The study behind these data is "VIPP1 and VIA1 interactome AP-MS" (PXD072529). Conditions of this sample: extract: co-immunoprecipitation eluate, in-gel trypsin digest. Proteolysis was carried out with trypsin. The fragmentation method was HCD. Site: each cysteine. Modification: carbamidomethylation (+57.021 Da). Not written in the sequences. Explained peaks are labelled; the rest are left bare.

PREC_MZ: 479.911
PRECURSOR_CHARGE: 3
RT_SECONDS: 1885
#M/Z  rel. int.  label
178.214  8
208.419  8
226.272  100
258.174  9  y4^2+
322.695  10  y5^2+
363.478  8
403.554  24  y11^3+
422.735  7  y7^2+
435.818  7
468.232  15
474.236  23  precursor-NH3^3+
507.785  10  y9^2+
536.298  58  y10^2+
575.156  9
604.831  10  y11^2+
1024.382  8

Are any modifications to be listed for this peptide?
No modifications to list.

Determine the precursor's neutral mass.
Applying (m/z − 1.00728) × 3 yields 1436.711 Da.

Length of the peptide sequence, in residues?
13 amino acid residues.

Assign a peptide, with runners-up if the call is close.
DNHGAVAEEALRR
Chance of being right: 0.99